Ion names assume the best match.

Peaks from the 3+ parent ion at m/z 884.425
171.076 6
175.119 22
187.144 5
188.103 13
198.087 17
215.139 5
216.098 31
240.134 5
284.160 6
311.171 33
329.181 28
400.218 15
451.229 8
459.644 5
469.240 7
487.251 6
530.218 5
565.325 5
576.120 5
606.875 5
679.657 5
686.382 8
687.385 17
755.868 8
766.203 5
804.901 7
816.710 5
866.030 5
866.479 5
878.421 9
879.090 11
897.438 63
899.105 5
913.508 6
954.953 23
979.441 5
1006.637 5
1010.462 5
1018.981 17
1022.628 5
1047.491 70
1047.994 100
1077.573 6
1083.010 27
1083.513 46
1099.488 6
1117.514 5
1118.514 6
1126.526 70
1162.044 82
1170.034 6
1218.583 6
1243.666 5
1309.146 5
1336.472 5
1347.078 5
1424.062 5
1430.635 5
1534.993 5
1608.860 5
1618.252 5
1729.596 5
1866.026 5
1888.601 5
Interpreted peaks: 175.119 y1, 187.144 int TI-CO, 188.103 a2, 198.087 b2-H2O, 215.139 int TI, 216.098 b2, 311.171 b3-H2O, 329.181 b3, 400.218 b4, 469.240 b5-H2O, 487.251 b5, 804.901 y14²⁺, 878.421 precursor-H2O³⁺, 897.438 y16²⁺, 954.953 y17²⁺, 1010.462 y18-NH3²⁺, 1018.981 y18²⁺, 1047.491 y19²⁺, 1047.994 y19²⁺ iso1, 1083.010 y20²⁺, 1083.513 y20²⁺ iso1, 1099.488 y10-NH3, 1117.514 y21-H2O²⁺, 1126.526 y21²⁺, 1162.044 y22²⁺, 1218.583 y23²⁺
Proposed sequence: NTIASAGQDGQVFVFSERPGGGWDR
Confidence: 90%
Mods: none
Formula: C115H171N35O38
Explained intensity: 76%
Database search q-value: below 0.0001
Source protein: Uncharacterized protein (CHLRE_17g715750v5, A8JD99)
Position in protein: 228-252
Organism: Chlamydomonas reinhardtii
Residues whose order the peaks leave open: N1-T2, G10-Q11, V12-D24

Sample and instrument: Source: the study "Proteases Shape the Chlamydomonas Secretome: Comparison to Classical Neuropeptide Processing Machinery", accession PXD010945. Sample species: Chlamydomonas reinhardtii. The sample: material: soluble secretome of mating gametes; extract: SDS-PAGE gel slice, tryptic digest. Protein cleavage by trypsin. The instrument used was Orbitrap Fusion.